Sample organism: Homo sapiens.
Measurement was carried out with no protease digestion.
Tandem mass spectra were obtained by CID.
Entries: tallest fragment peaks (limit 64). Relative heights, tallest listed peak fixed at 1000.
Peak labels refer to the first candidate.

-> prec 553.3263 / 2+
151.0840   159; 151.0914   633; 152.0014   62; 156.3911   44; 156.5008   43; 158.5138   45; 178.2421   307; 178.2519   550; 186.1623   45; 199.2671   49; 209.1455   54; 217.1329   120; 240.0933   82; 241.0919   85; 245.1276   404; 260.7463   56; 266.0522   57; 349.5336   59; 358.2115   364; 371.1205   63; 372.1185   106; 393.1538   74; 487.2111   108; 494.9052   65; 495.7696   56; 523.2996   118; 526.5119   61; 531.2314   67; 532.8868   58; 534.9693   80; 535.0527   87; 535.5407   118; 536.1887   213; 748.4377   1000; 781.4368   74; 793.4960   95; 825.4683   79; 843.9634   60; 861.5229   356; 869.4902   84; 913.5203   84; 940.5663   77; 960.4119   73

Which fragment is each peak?
748.4377	y6
861.5229	y7
245.1276	b2
358.2115	b3
793.4960	b7
940.5663	b8
217.1329	a2

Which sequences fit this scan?
PFLPKPLFF, probability 99%

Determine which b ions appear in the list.
b2, b3, b7 and b8.

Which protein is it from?
Ribosomal RNA processing protein 1 homolog B (RRP1B, Q14684), residues 648 to 656.